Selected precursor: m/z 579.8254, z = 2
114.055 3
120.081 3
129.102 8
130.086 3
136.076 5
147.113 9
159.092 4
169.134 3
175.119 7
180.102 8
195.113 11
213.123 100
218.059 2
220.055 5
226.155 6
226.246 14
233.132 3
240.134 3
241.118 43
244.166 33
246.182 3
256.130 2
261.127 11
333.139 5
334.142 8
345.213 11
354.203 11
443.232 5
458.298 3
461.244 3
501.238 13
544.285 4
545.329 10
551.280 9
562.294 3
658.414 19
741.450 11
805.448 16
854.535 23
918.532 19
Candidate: [Delta:H(2)C(2)]-DVLM[Oxidation]ISLTPK
Assignment confidence: probable
Calculated mass: 1157.6366 Da
Error: -0.3 ppm
Intensity explained: 77%
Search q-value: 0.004
Measured neutral mass: 1157.636 Da
Stretches of unproven order: D1-V2
Fragment annotation: 213.123 is a2, 241.118 is b2, 244.166 is y2, 854.535 is y8-CH4SO, 918.532 is y8, 658.414 is y6, 805.448 is y7, 501.238 is b4, 345.213 is y3, 261.127 is internal LM[Oxidation], 741.450 is y7-CH4SO, 354.203 is b3, 545.329 is y5, 147.113 is y1, 129.102 is y1-H2O, 226.155 is y2-H2O, 130.086 is y1-NH3, 114.055 is a1, 458.298 is y4, 233.132 is internal LM[Oxidation]-CO, 461.244 is internal LM[Oxidation]IS

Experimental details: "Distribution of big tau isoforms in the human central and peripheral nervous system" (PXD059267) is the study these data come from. Origin (species): Homo sapiens. The sample: material: spinal cord. Proteins were digested with trypsin. Mass spectrometer Orbitrap Exploris 480, fragmentation HCD.